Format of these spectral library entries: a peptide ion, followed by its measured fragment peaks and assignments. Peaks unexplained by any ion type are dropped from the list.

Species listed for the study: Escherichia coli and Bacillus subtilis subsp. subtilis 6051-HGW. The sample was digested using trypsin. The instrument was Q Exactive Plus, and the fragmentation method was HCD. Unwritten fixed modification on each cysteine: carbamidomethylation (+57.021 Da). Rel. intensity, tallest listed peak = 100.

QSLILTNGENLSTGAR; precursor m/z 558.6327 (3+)
158.092 6 y1-NH3
159.076 3 internal TG
172.071 3 internal NG
173.128 6 internal SL-CO
175.119 10 y1
187.071 3 internal GE
198.087 7 b2-H2O
200.139 12 internal NL-CO
201.123 7 internal SL
215.139 9 internal LT
216.099 11 b2
228.135 3 internal NL
273.120 3 internal TNG
301.115 3 internal NGE
303.177 18 y3
311.171 16 b3-H2O
314.207 6 internal SLI
329.181 18 b3
404.225 36 y4
424.257 15 b4-H2O
425.240 12 b4-NH3
442.265 12 b4
491.257 100 y5
537.342 8 b5-H2O
555.352 5 b5
604.343 28 y6
701.363 8 y7-NH3
718.384 43 y7
810.440 3 b8-NH3
847.422 6 y8
887.417 3 y9-NH3
904.447 8 y9
Confidence in the match: 0.99

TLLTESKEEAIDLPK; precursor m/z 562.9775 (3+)
84.045 9 imm. E-H2O
84.081 13 imm. K-NH3
86.097 49 imm. L/I
102.056 5 imm. E
129.102 27 y1-H2O
147.113 8 y1
187.144 100 a2
197.128 8 b2-H2O
215.139 49 b2
216.135 5 internal SK
226.154 11 y2-H2O
244.165 32 y2
357.250 10 y3
442.745 47 b8-H2O²⁺
565.310 6 y10²⁺
680.354 8 y12²⁺
736.894 12 y13²⁺
755.437 8 b7-H2O
785.438 5 y7
914.476 9 y8
Confidence in the match: 0.99

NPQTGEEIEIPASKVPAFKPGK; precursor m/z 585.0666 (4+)
169.097 16 internal PA
204.135 5 y2
215.139 6 internal EI-CO
216.134 19 internal SK
243.134 12 internal EI
256.128 12 internal PAS
276.171 4 internal FK
301.186 45 y3
316.166 11 internal PAF
340.162 5 b3
372.724 11 y7²⁺
384.225 36 internal PASK
409.581 30 y12³⁺
429.282 5 y4
444.259 19 internal PAFK
483.292 43 internal PASKV
565.345 4 y11²⁺
613.867 100 y12²⁺
627.278 14 b6
670.409 5 y13²⁺
670.913 6 y13²⁺ 13C
739.296 6 b7-NH3
744.441 78 y7
756.316 45 b7
843.508 18 y8
869.399 24 b8
980.432 5 b9-H2O
998.442 36 b9
Confidence in the match: 0.98

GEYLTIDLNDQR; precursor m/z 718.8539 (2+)
136.076 100 imm. Y
159.076 17 a2
175.119 29 y1
187.071 25 b2
303.177 54 y2
350.134 48 b3
645.332 34 y5
760.356 57 y6
873.442 54 y7
974.488 94 y8
1087.572 23 y9
Confidence in the match: 0.99